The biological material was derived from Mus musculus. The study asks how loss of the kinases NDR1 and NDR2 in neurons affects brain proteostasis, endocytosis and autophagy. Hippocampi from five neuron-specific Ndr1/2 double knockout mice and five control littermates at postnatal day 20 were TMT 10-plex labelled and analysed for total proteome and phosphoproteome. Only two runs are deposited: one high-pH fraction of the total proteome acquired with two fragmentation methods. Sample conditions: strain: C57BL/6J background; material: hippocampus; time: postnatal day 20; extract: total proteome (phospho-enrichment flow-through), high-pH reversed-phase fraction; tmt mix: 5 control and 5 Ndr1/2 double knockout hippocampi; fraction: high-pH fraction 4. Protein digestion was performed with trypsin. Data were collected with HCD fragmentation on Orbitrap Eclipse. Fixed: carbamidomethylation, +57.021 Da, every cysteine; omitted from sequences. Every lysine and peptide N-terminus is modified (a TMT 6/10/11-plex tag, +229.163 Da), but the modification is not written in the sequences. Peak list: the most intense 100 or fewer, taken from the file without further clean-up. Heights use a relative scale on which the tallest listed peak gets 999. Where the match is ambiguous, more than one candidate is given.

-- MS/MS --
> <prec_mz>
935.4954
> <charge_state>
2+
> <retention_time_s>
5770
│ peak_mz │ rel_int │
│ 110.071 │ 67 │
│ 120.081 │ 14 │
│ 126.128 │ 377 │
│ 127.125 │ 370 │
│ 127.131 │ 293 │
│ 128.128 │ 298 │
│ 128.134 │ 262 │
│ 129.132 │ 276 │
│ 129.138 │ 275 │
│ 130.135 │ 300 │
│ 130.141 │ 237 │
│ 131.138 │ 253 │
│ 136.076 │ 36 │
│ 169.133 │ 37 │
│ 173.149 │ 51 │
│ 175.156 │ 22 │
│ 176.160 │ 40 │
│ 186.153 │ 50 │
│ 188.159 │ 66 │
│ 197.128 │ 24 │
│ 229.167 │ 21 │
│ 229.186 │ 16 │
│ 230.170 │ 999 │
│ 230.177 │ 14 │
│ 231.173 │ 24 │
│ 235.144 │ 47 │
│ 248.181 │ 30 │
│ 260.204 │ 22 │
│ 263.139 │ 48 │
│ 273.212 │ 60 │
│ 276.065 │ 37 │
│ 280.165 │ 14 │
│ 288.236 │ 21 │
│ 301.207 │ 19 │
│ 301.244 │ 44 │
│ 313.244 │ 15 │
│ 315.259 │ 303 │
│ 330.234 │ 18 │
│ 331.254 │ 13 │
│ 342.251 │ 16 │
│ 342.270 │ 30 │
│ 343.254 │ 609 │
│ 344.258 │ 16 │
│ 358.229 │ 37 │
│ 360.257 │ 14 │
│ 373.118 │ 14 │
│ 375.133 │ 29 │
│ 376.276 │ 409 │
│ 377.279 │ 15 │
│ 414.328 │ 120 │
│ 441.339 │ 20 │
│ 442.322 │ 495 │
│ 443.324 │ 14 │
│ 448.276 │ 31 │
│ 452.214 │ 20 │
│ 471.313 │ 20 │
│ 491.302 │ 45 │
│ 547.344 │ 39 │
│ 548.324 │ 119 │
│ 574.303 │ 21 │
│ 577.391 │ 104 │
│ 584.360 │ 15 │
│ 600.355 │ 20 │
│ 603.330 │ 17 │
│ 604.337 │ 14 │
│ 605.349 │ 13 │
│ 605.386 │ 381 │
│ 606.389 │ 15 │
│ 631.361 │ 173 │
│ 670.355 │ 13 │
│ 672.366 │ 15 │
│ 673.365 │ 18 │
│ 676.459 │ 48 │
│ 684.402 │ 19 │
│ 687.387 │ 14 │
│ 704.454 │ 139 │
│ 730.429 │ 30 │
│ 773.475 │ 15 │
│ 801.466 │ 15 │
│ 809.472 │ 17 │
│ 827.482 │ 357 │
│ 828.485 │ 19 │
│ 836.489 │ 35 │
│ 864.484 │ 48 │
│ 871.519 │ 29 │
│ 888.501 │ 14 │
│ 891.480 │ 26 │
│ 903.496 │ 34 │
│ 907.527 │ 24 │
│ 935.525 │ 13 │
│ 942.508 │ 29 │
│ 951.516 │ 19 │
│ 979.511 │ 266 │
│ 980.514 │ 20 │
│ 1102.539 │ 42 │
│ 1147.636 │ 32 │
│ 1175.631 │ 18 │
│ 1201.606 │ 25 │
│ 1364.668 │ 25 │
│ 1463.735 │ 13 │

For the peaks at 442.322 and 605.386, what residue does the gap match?
Here the gap is 163.064, a match for tyrosine (Y) with its residue mass of 163.063.

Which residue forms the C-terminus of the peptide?
The residue is lysine (K).

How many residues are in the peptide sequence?
It has 12 residues.

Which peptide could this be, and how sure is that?
LVYVCDPVM(+15.99)GDK (99%)

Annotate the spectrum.
126.128: tag reporter
127.125: tag reporter
127.131: tag reporter
128.128: tag reporter
128.134: tag reporter
129.132: tag reporter
129.138: tag reporter
130.135: tag reporter
130.141: tag reporter
131.138: tag reporter
136.076: Y immonium
169.133: internal PV-CO
197.128: internal PV
230.170: cleaved tag
231.173: cleaved tag isotope
235.144: internal VY-CO
263.139: internal VY
276.065: internal CD
315.259: a1+
343.254: b1+
344.258: b1+ isotope
373.118: internal CDP
375.133: internal VCD
376.276: y1+
377.279: y1+ isotope
414.328: a2+
442.322: b2+
443.324: b2+ isotope
491.302: y2+
548.324: y3+
577.391: a3+
605.386: b3+
606.389: b3+ isotope
631.361: y4-CH4SO+
676.459: a4+
704.454: b4+
730.429: y5-CH4SO+
827.482: y6-CH4SO+
828.485: y6-CH4SO+ isotope
836.489: a5+
864.484: b5+
891.480: y6+
903.496: prec-CH4SO++
942.508: y7-CH4SO+
951.516: a6+
979.511: b6+
980.514: b6+ isotope
1102.539: y8-CH4SO+
1147.636: a8+
1175.631: b8+
1201.606: y9-CH4SO+
1364.668: y10-CH4SO+
1463.735: y11-CH4SO+

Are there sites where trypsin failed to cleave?
None present.

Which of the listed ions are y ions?
y1, y2, y3 and y6.

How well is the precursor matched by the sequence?
Calculated m/z 935.4964 implies an error of -1.0 ppm.